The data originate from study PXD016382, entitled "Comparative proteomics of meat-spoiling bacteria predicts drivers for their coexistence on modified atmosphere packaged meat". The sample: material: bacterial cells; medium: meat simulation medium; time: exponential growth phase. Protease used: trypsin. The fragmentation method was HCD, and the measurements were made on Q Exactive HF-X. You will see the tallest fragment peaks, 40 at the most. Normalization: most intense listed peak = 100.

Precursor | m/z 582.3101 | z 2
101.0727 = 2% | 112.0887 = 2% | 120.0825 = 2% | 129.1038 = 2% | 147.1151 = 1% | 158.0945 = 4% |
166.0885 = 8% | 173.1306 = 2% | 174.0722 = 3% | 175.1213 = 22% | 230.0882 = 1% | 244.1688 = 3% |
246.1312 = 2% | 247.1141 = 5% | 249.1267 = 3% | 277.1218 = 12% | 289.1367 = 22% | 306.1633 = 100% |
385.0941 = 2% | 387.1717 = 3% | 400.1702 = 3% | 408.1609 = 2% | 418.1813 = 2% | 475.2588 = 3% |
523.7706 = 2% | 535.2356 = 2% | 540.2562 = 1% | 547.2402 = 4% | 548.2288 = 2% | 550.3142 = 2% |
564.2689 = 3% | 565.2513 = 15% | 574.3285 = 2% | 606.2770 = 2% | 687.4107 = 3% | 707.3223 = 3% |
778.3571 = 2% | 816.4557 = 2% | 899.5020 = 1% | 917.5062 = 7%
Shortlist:
* VM[Oxidation]TELVSGSPK: 90%
Modifications: oxidation on M2 | Formula: C49H86N12O18S | Mass error: +13.1 ppm | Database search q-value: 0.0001 | Taxon: Carnobacterium maltaromaticum | Precursor neutral mass: 1162.606 Da
Explained peaks:
129.1038	y1-18
147.1151	y1
244.1688	y2
247.1141	b2
475.2588	y5
523.7706	y10-18(2+)
550.3142	prec-64(2+)
574.3285	y6
687.4107	y7
816.4557	y8
899.5020	y9-18
917.5062	y9